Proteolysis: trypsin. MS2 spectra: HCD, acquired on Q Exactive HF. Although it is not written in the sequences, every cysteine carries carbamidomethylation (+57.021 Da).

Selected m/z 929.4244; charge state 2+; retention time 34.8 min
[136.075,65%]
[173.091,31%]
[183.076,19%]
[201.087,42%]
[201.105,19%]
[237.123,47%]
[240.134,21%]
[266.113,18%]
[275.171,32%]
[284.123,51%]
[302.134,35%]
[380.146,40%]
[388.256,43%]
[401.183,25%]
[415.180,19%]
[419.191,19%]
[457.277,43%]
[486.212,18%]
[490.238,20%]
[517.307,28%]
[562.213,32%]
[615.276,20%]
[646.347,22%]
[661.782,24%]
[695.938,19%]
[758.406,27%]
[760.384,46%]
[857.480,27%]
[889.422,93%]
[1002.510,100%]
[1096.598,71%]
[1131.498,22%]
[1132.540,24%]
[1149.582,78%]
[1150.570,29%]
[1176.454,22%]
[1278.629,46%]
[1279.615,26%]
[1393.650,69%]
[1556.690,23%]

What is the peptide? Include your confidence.
EATYDEFLENEELQK, 99%

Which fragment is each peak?
y8	1002.510
y7	889.422
y9	1149.582
y11	1393.650
Imm-Y	136.075
b3-H2O	284.123
y10	1278.629
y6	760.384
y3	388.256
b2	201.087
int TYD	380.146
b3	302.134
b5-H2O	562.213
y2	275.171
a2	173.091
y4	517.307
y9-NH3	1132.540
y12	1556.690
y5	646.347
b2-H2O	183.076

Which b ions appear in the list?
b2 and b3.